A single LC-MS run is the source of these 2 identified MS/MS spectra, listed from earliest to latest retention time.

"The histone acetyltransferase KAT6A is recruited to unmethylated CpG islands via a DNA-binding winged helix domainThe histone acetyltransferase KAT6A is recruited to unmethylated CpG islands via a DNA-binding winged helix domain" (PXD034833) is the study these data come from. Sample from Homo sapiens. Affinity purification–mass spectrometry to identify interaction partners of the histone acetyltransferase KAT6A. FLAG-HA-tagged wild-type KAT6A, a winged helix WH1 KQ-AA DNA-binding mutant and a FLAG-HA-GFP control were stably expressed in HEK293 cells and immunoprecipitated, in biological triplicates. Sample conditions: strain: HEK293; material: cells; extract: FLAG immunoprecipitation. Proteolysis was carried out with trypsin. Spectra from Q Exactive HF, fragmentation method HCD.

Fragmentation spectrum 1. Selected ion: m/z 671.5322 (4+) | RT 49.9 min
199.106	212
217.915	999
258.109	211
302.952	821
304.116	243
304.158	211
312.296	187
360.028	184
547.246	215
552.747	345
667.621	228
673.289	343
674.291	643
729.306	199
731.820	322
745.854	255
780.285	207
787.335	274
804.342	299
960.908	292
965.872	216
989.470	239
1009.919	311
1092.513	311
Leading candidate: SSTSDWPTDNQDGWDGKQENEER isolated at M+2 - probable
From protein: Histone acetyltransferase KAT6A (KAT6A, Q92794) | Measured neutral mass: 2682.100 Da (M+2 peak)
Peak labels: y2 304.158 | y4 547.246 | y6 804.342 | y8 989.470 | y9^2+ 552.747 | y11^2+ 674.291 | y12^2+ 731.820 | y16^2+ 960.908 | y17^3+ 673.289 | y6-17 787.335 | b3-18 258.109 | int(PT) 199.106 | int(TSD) 304.116

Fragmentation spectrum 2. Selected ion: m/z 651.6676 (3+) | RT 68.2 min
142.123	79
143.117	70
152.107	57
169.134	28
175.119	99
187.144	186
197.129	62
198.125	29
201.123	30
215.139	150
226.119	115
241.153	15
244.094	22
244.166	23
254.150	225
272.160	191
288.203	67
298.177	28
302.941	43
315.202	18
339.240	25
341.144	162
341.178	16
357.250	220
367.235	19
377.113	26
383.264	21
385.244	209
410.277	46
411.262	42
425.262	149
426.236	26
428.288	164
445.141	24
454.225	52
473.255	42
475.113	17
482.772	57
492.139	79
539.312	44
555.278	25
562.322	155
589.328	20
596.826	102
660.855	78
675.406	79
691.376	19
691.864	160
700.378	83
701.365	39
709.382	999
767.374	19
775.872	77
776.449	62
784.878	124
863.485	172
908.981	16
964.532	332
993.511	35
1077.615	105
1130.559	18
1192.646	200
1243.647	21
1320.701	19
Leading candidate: LTGIC(triox)PQDITSTLHHLR - probable
From protein: Histone acetyltransferase KAT6A (KAT6A, Q92794) | Measured neutral mass: 1951.981 Da
Peak labels: y1 175.119 | y2 288.203 | y3 425.262 | y4 562.322 | y5 675.406 | y6 776.449 | y7 863.485 | y8 964.532 | y8^2+ 482.772 | y9 1077.615 | y9^2+ 539.312 | y10 1192.646 | y10^2+ 596.826 | y11 1320.701 | y11^2+ 660.855 | y12^2+ 709.382 | y13^2+ 784.878 | b2 215.139 | b3 272.160 | b4 385.244 | y12-18^2+ 700.378 | y13-18^2+ 775.872 | b2-18 197.129 | b3-18 254.150 | b4-18 367.235 | a2 187.144 | a3 244.166 | a4 357.250 | int(PQ-28) 198.125 | int(PQ) 226.119 | int(QD) 244.094 | int(PQD) 341.144 | int(C(triox)PQ) 377.113 | int(C(triox)PQD) 492.139 | int(PQDIT) 555.278